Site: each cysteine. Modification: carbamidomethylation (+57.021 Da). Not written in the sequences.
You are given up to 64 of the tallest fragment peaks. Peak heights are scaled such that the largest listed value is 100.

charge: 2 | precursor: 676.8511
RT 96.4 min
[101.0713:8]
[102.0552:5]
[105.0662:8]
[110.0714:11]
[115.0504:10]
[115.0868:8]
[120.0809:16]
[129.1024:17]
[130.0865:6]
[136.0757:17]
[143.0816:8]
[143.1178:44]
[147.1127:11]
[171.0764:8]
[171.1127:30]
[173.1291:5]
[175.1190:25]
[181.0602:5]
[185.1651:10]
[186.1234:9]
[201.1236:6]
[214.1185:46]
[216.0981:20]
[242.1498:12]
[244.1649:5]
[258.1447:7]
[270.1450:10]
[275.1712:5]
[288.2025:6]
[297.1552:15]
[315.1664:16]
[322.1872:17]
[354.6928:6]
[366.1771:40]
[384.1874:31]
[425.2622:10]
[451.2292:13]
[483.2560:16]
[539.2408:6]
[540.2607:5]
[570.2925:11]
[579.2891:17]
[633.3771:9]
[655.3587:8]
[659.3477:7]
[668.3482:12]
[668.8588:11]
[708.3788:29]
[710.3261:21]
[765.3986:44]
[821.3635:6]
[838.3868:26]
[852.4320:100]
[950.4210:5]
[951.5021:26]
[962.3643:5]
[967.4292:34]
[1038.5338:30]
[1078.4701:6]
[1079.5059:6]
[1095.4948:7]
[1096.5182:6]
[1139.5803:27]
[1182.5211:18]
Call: [+43.0058]-AVTSVSGPGEHLR (very strong, 99%)
Elemental formula: C56H93N19O20; Share of listed intensity explained: 47%; Backbone bonds with an ion: 10 of 12; Taxon: Homo sapiens; Residues the ladder does not order: P8-E10
Assignments:
102.06	E immonium
110.07	H immonium
115.05	b1
173.13	VT-CO internal
175.12	y1
186.12	a2
201.12	VT internal
214.12	b2
288.20	y2
297.16	b3-H2O
315.17	b3
354.69	y6^2
384.19	b4-H2O
425.26	y3
483.26	b5-H2O
570.29	y11^2
708.38	y6
765.40	y7
852.43	y8
951.50	y9
1038.53	y10
1139.58	y11

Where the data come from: In terms of species, the sample is from Homo sapiens. Conditions of this sample: material: cell line; strain: KURAMOCHI. The enzyme used for digestion was trypsin. The peptide ions were fragmented by HCD.